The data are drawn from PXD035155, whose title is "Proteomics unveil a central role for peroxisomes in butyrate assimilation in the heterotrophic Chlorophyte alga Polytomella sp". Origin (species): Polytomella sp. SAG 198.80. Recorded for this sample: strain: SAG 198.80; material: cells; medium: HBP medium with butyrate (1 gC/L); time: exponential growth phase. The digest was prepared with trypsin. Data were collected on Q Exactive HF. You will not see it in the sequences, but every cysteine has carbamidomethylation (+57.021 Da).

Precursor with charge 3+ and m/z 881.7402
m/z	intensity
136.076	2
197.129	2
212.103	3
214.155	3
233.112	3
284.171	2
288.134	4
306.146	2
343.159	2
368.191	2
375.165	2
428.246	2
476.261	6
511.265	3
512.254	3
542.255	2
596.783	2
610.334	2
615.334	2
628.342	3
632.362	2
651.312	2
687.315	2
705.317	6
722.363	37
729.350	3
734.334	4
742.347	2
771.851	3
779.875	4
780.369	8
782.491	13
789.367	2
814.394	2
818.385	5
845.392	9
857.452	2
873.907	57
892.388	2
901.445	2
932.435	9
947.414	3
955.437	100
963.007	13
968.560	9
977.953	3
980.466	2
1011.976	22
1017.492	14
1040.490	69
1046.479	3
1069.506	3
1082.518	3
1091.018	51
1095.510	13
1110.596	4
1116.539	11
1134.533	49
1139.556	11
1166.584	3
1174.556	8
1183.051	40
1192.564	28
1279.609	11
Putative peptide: YDPSTGIYGMDFYVCLERPGFR (almost certain)
Molecular formula: C120H171N29O35S2
Monoisotopic mass: 2642.1934 Da
Error: +2.0 ppm
Explained intensity: 70%
Bond coverage: 12 of 21
Precursor neutral mass: 2642.199 Da
Peak annotations:
136.076	2	Y immonium
197.129	2	n/a
212.103	3	n/a
214.155	3	n/a
233.112	3	n/a
284.171	2	n/a
288.134	4	n/a
306.146	2	n/a
343.159	2	internal-PSTG
368.191	2	n/a
375.165	2	n/a
428.246	2	n/a
476.261	6	y4
511.265	3	n/a
512.254	3	n/a
542.255	2	n/a
596.783	2	n/a
610.334	2	n/a
615.334	2	y5-NH3
628.342	3	n/a
632.362	2	y5
651.312	2	n/a
687.315	2	n/a
705.317	6	n/a
722.363	37	y11++
729.350	3	n/a
734.334	4	b7
742.347	2	n/a
771.851	3	n/a
779.875	4	y12++
780.369	8	n/a
782.491	13	n/a
789.367	2	n/a
814.394	2	n/a
818.385	5	n/a
845.392	9	y13++
857.452	2	y7-NH3
873.907	57	y14++
892.388	2	n/a
901.445	2	n/a
932.435	9	n/a
947.414	3	n/a
955.437	100	y15++
963.007	13	n/a
968.560	9	n/a
977.953	3	n/a
980.466	2	n/a
1011.976	22	y16++
1017.492	14	y8-NH3
1040.490	69	y17++
1046.479	3	n/a
1069.506	3	n/a
1082.518	3	n/a
1091.018	51	y18++
1095.510	13	n/a
1110.596	4	n/a
1116.539	11	n/a
1134.533	49	y19++
1139.556	11	n/a
1166.584	3	n/a
1174.556	8	y20-NH3++
1183.051	40	y20++
1192.564	28	n/a
1279.609	11	y10-NH3